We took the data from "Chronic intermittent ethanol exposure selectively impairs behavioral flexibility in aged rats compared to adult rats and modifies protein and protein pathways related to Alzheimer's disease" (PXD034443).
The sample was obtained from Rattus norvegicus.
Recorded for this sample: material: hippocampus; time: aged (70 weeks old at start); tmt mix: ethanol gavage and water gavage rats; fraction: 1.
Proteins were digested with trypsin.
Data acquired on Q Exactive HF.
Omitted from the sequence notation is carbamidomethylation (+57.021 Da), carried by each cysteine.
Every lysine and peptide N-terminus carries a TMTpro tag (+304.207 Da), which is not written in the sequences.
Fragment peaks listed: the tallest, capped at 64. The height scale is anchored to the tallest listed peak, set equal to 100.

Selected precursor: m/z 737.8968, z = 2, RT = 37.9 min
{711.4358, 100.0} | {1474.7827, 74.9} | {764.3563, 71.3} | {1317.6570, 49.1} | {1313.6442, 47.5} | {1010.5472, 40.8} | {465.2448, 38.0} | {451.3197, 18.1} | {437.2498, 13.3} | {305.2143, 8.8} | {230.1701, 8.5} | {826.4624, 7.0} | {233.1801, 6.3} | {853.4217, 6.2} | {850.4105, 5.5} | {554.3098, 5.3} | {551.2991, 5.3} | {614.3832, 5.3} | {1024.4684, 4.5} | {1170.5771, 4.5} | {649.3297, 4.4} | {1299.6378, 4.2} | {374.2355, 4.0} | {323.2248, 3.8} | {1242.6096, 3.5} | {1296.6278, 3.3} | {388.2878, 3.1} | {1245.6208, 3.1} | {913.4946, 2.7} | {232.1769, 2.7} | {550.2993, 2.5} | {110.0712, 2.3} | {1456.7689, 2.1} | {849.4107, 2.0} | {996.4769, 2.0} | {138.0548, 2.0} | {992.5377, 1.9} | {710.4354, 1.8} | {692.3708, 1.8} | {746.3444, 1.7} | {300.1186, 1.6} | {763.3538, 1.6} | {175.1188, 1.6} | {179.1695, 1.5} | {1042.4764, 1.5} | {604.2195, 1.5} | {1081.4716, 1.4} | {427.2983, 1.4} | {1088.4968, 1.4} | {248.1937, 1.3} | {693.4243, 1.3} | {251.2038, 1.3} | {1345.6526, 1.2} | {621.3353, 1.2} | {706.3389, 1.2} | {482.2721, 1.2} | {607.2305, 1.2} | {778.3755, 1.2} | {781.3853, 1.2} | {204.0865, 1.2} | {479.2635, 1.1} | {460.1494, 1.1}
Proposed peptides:
1. CPSDPYK | 99%
Modifications: only the fixed ones
Chemical formula: C53[13C]14H105N11[15N]4O19S
Precursor mass error: +0.5 ppm
Intensity explained: 66%
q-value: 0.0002
Protein match: Glutamate receptor ionotropic, NMDA 2A (Grin2a, Q00959)
Residues: 1382-1388
Precursor neutral mass: 1473.779 Da
Stretches of unproven order: none
Annotation:
{711.4358, 100.0} (y3) | {1474.7827, 74.9} (precursor) | {764.3563, 71.3} (b4) | {1317.6570, 49.1} (unassigned) | {1313.6442, 47.5} (unassigned) | {1010.5472, 40.8} (y6) | {465.2448, 38.0} (b1) | {451.3197, 18.1} (y1) | {437.2498, 13.3} (a1) | {305.2143, 8.8} (cleaved tag) | {230.1701, 8.5} (unassigned) | {826.4624, 7.0} (y4) | {233.1801, 6.3} (unassigned) | {853.4217, 6.2} (unassigned) | {850.4105, 5.5} (unassigned) | {554.3098, 5.3} (unassigned) | {551.2991, 5.3} (unassigned) | {614.3832, 5.3} (y2) | {1024.4684, 4.5} (b6) | {1170.5771, 4.5} (unassigned) | {649.3297, 4.4} (b3) | {1299.6378, 4.2} (unassigned) | {374.2355, 4.0} (unassigned) | {323.2248, 3.8} (unassigned) | {1242.6096, 3.5} (unassigned) | {1296.6278, 3.3} (unassigned) | {388.2878, 3.1} (unassigned) | {1245.6208, 3.1} (unassigned) | {913.4946, 2.7} (y5) | {232.1769, 2.7} (unassigned) | {550.2993, 2.5} (unassigned) | {110.0712, 2.3} (unassigned) | {1456.7689, 2.1} (unassigned) | {849.4107, 2.0} (unassigned) | {996.4769, 2.0} (a6) | {138.0548, 2.0} (unassigned) | {992.5377, 1.9} (y6-H2O) | {710.4354, 1.8} (unassigned) | {692.3708, 1.8} (unassigned) | {746.3444, 1.7} (b4-H2O) | {300.1186, 1.6} (internal PSD) | {763.3538, 1.6} (unassigned) | {175.1188, 1.6} (unassigned) | {179.1695, 1.5} (unassigned) | {1042.4764, 1.5} (unassigned) | {604.2195, 1.5} (unassigned) | {1081.4716, 1.4} (unassigned) | {427.2983, 1.4} (unassigned) | {1088.4968, 1.4} (unassigned) | {248.1937, 1.3} (unassigned) | {693.4243, 1.3} (y3-H2O) | {251.2038, 1.3} (unassigned) | {1345.6526, 1.2} (unassigned) | {621.3353, 1.2} (a3) | {706.3389, 1.2} (unassigned) | {482.2721, 1.2} (unassigned) | {607.2305, 1.2} (unassigned) | {778.3755, 1.2} (unassigned) | {781.3853, 1.2} (unassigned) | {204.0865, 1.2} (unassigned) | {479.2635, 1.1} (unassigned) | {460.1494, 1.1} (unassigned)